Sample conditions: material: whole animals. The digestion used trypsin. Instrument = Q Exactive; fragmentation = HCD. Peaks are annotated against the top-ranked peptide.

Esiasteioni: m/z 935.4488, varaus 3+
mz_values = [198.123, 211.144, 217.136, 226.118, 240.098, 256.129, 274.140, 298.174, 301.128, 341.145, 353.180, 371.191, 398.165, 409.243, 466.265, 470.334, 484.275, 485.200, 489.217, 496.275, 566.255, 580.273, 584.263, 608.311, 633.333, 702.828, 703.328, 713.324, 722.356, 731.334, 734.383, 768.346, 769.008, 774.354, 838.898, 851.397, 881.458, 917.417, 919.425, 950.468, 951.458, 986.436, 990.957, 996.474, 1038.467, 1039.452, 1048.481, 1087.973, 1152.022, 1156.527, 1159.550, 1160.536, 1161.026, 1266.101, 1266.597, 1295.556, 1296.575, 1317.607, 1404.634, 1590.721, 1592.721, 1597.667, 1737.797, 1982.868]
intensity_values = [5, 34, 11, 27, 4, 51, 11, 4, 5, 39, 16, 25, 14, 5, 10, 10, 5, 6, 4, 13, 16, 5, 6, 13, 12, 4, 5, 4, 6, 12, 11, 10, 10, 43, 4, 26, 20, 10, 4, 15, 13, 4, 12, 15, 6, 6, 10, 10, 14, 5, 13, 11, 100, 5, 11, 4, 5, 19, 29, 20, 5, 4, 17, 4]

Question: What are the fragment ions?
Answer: 409.243 y3+, 496.275 y4+, 633.333 y5+, 734.383 y6+, 881.458 y7+, 996.474 y8+, 1159.550 y9+, 580.273 y9++, 1317.607 y11+, 1404.634 y12+, 702.828 y12++, 1590.721 y13+, 1737.797 y14+, 990.957 y17++, 1048.481 y18++, 1161.026 y20++, 1266.101 y22++, 274.140 b3+, 371.191 b4+, 484.275 b5+, 1152.022 y20-H2O++, 256.129 b3-H2O+, 353.180 b4-H2O+, 466.265 b5-H2O+, 198.123 int PQ-CO, 211.144 int PI, 226.118 int PQ, 341.145 int PQD, 398.165 int PQDG, 485.200 int PQDGS, 584.263 int PQDGSV, 703.328 y12++ 13C, 1266.597 y22++ 13C

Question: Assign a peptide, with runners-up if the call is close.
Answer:
#1 SSVPIPQDGSVFWSGTYDFTHSYVK	very high

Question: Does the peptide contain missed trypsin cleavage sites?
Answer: None present.